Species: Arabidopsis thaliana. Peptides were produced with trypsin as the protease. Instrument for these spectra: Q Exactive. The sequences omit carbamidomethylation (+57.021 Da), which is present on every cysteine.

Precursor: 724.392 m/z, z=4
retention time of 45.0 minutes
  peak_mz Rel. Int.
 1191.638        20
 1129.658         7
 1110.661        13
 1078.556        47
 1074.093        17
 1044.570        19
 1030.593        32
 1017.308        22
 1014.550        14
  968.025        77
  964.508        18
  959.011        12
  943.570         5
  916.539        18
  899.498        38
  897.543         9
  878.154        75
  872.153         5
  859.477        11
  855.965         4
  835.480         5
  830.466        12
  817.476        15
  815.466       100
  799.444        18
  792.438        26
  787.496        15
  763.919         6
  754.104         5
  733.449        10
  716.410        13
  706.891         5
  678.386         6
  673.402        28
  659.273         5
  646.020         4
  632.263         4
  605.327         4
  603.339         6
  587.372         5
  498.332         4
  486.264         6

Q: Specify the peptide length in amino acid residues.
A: It contains 27 residues.

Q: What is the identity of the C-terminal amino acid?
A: Arginine [R].

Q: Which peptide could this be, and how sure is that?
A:
1) DFGSIDILVHSLANGPEVSKPLLETSR	very high

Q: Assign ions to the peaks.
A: 605.33 -> y_5 | 678.39 -> y_12 2+ | 706.89 -> y_13 2+ | 716.41 -> y_20 3+ | 754.10 -> y_21 3+ | 763.92 -> y_14 2+ | 792.44 -> y_22 3+ | 799.44 -> y_15 2+ | 815.47 -> y_7 | 855.97 -> y_16 2+ | 878.15 -> y_25 3+ | 899.50 -> y_17 2+ | 943.57 -> y_8 | 959.01 -> y_18-H2O 2+ | 968.03 -> y_18 2+ | 1030.59 -> y_9 | 1074.09 -> y_20 2+ | 1129.66 -> y_10